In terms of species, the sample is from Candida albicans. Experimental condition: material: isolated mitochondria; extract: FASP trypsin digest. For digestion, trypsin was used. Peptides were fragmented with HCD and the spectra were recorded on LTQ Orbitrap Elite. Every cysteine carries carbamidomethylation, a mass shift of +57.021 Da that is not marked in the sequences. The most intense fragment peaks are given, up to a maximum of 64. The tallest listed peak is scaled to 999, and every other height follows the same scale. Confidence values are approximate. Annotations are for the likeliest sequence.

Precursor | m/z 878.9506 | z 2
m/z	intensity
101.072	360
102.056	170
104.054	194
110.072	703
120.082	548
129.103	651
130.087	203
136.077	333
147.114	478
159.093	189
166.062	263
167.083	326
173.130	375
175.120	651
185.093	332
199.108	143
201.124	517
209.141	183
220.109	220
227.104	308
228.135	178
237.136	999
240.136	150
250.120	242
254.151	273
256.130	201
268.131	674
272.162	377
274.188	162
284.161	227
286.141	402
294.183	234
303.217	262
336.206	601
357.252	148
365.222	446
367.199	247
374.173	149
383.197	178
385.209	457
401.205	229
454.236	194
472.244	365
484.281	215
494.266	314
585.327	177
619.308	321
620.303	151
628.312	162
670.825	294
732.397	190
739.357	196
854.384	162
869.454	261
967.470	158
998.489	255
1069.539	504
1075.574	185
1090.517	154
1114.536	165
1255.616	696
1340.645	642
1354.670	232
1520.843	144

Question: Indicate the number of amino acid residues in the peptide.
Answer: A total of 15 residues.

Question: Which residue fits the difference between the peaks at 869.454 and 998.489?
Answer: The gap equals 129.035 and corresponds to glutamate (E), which has a residue mass of 129.043.

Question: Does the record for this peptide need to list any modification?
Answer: No, nothing to report.

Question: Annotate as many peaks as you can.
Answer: 175.120 = y(1), 274.188 = y(2), 619.308 = y(5), 732.397 = y(6), 869.454 = y(7), 998.489 = y(8), 1069.539 = y(9), 1255.616 = y(10), 628.312 = y(10)^2, 201.124 = b(2), 1354.670 = b(12), 284.161 = b(3)-H2O, 385.209 = b(4)-H2O, 484.281 = b(5)-H2O, 173.130 = a(2), 102.056 = E immonium, 110.072 = H immonium, 159.093 = W immonium

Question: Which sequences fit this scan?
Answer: SLTTVWAEHLSEEVR, probability 99%

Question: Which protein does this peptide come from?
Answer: Large ribosomal subunit protein uL3 (RPL3, Q59LS1), residues 101 to 115.

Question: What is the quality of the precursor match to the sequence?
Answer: Computed m/z 878.9469, giving +4.3 ppm error.